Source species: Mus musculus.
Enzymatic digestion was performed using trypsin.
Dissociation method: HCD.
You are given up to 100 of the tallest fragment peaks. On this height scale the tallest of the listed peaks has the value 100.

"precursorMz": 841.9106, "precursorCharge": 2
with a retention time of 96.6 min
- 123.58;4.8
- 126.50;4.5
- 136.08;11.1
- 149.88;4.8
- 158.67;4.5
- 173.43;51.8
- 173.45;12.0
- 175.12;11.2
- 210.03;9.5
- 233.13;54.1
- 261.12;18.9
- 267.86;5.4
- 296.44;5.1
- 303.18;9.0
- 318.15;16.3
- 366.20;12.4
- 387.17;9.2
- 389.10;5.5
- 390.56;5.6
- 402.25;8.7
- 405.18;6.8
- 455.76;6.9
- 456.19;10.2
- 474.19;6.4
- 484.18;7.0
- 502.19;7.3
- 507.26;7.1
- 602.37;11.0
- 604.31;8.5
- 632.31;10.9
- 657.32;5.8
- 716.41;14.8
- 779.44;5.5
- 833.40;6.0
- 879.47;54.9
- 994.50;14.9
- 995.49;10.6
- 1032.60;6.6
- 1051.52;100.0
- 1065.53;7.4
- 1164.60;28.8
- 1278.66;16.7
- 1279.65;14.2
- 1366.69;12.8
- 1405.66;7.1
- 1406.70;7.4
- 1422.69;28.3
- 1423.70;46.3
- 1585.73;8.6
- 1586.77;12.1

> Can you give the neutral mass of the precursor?
From (m/z − 1.00728) × 2 we get 1681.807 Da.

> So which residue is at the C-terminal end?
It is arginine (R).

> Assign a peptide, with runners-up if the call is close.
PYGSNLGDYNSLVQR, high

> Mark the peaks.
- 136.08: Imm-Y
- 175.12: y1
- 233.13: a2
- 261.12: b2
- 303.18: y2
- 318.15: b3
- 387.17: b4-H2O
- 402.25: y3
- 405.18: b4
- 502.19: b5-NH3
- 602.37: y5
- 604.31: a6
- 632.31: b6
- 716.41: y6
- 833.40: parent-NH3++
- 879.47: y7
- 994.50: y8
- 1051.52: y9
- 1164.60: y10
- 1278.66: y11
- 1405.66: y13-NH3
- 1422.69: y13
- 1423.70: y13 13C

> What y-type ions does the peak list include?
y1, y2, y3, y5, y6, y7, y8, y9, y10, y11 and y13.

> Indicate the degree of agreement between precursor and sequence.
Calculated m/z 841.9103 implies an error of +0.4 ppm.

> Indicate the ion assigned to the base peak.
Assignment for m/z 1051.52: y9, i.e. the last 9 residues (GDYNSLVQR), charge 1+.